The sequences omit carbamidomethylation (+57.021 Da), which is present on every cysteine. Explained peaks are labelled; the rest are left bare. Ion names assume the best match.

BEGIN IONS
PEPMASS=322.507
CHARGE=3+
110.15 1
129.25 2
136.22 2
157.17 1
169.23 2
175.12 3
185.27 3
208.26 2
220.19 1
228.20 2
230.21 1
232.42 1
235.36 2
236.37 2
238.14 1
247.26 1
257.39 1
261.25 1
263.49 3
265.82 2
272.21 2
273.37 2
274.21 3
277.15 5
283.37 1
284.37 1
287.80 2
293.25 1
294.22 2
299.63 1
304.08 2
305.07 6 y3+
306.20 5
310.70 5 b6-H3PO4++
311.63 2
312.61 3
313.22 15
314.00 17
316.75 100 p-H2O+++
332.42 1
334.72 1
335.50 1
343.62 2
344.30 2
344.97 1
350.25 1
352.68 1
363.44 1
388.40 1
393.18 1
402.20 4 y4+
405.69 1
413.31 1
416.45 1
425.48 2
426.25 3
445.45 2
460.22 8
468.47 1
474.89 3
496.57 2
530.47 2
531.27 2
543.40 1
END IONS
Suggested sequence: (+42.01)-LT(+79.97)VKPGTK, 65%; something else, 35%

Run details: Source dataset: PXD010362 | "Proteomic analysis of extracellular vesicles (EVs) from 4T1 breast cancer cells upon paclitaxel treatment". Taxon: Mus musculus. Sample details: strain: 4T1; material: extracellular vesicles; treatment: paclitaxel; time: 72 h; medium: EV-depleted medium with 5% FBS. Instrument = LTQ Orbitrap Elite. Low-resolution MS/MS; allow 0.5 m/z on fragment masses.